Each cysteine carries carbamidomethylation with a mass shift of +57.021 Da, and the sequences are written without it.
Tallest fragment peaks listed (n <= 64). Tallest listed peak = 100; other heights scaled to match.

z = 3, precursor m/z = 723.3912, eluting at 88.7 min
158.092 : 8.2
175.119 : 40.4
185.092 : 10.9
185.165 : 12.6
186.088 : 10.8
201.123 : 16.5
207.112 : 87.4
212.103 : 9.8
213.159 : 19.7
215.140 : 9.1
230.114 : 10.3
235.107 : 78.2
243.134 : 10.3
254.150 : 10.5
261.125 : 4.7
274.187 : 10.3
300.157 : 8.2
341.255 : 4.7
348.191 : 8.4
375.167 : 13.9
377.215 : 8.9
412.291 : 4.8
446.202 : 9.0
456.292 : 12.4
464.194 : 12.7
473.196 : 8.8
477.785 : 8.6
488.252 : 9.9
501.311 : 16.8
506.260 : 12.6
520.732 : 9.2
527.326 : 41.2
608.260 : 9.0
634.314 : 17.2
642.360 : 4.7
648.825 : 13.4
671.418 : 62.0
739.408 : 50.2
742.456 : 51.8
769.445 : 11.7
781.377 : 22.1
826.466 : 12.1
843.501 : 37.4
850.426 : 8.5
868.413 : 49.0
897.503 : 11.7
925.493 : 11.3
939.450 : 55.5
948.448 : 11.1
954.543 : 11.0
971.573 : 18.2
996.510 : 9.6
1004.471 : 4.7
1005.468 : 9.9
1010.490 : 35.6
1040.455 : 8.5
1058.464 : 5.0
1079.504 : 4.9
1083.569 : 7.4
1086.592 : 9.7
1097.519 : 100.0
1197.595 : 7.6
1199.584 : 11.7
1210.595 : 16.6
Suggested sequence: KVLADLEGANADQTAGINIVR
Conf.: 99%
Mods: none; Calculated monoisotopic mass: 2167.1597 Da; Bonds covered: 13 of 20; Protein match: Chaperonin GroEL (groEL, Q5LV15); Taxon: Ruegeria pomeroyi; Measured neutral mass: 2167.152 Da; Residues the ladder does not order: K1-L3, D5-E7, N10-A11, G16-I17, N18-I19
Labelled peaks: y1-NH3 (158.092), y1 (175.119), internal-TAG-H2O (212.103), internal-TAG (230.114), y2 (274.187), internal-LAD (300.157), b3 (341.255), b4 (412.291), y4 (501.311), y6 (671.418), y7 (742.456), b7 (769.445), b8 (826.466), y8 (843.501), b9 (897.503), y9-NH3 (954.543), y9 (971.573), y10 (1086.592), b12 (1197.595)

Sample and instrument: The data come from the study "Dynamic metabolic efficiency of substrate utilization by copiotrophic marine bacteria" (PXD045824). The study's record names Alteromonas macleodii and Ruegeria pomeroyi DSS-3. Sample details: strain: DSS-3; material: cells; medium: acetate. Digested with trypsin. Mass spectrometer used: Orbitrap Fusion.